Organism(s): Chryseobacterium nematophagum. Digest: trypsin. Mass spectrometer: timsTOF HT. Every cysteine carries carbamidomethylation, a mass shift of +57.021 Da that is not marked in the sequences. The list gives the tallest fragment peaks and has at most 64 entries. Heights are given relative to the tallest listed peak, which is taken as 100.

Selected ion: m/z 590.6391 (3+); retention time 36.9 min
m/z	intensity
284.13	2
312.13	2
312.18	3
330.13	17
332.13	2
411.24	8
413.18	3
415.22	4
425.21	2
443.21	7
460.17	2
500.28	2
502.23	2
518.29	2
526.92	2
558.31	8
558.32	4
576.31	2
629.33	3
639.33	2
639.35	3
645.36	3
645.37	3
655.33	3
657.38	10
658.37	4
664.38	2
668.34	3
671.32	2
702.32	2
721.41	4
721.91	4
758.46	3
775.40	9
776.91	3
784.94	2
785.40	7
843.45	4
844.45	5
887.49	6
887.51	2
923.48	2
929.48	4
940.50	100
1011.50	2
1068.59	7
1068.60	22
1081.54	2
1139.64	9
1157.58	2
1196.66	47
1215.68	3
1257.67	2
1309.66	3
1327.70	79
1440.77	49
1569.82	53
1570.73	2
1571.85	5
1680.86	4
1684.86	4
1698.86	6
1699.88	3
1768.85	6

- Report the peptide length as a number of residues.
  Length: 16 residues.

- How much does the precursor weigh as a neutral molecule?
  The m/z less the proton mass (1.00728), all multiplied by 3, is 1768.895 Da.

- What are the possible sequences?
  AEELMGAKPGEVFVHR (confidence 99%)

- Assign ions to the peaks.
  internal-PGE (284.13), y2+ (312.18), b3+ (330.13), y3+ (411.24), b4-H2O+ (425.21), b4+ (443.21), y4+ (558.31), internal-PGEVFV (629.33), y5+ (657.38), b13-H2O++ (671.32), b7+ (702.32), y14-NH3++ (776.91), y14++ (785.40), y7+ (843.45), y8-NH3+ (923.48), y8+ (940.50), y9+ (1068.60), y10+ (1139.64), y11+ (1196.66), y12-H2O+ (1309.66), y12+ (1327.70), y13+ (1440.77), y14+ (1569.82), y15-H2O+ (1680.86), y15+ (1698.86)

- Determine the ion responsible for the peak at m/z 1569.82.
  Peak at m/z 1569.82, assigned y14+: the last 14 residues (ELMGAKPGEVFVHR), charge 1+.

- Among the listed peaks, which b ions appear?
  b3, b4 and b7.

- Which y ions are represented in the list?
  y2, y3, y4, y5, y7, y8, y9, y10, y11, y12, y13, y14 and y15.